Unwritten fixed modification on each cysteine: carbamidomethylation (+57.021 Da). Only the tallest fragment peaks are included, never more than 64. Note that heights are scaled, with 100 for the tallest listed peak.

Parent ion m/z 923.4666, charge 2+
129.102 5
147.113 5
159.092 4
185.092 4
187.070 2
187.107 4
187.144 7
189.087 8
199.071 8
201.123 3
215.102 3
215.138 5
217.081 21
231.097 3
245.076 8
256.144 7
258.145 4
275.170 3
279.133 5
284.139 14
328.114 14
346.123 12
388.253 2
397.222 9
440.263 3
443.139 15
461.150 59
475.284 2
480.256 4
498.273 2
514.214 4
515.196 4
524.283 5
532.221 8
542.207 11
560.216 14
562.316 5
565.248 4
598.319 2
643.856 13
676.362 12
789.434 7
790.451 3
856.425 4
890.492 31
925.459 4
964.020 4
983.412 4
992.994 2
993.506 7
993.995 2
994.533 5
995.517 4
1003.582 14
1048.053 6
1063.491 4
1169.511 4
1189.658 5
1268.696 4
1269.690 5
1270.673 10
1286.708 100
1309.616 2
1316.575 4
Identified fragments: y1-H2O 129.102 | y1 147.113 | immonium W 159.092 | internal-DV-CO 187.107 | internal-IT-CO 187.144 | a2 189.087 | b2-H2O 199.071 | internal-SI 201.123 | internal-DV 215.102 | internal-IT 215.138 | b2 217.081 | internal-TE 231.097 | internal-ED 245.076 | internal-PW-CO 256.144 | y2-NH3 258.145 | y2 275.170 | internal-PW 284.139 | b3-H2O 328.114 | b3 346.123 | y3 388.253 | internal-PWI 397.222 | b4-H2O 443.139 | b4 461.150 | y4 475.284 | a5 532.221 | b5-H2O 542.207 | b5 560.216 | y5 562.316 | y11²⁺ 643.856 | y6 676.362 | y7 789.434 | y8 890.492 | y9 1003.582 | y10 1189.658 | y11-H2O 1268.696 | y11-NH3 1269.690 | y11 1286.708
Possible peptides:
1. DTEDVPWITLNSSIQK - 99%
Calculated monoisotopic mass: 1844.9156 Da | Error: +1.6 ppm | Source protein: Breast cancer type 1 susceptibility protein (BRCA1, P38398) | Residues: 366-381 | Organism: Homo sapiens | Stretches of unproven order: D1-T2

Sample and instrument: Organism: Homo sapiens. Recorded for this sample: strain: K562; treatment: none (nuclear proteome); extract: nuclear extract, FASP digest; method: label-free, SAX fractionation; fraction: SAX pH 3. Proteolytic enzyme: trypsin. Ion dissociation was performed by HCD.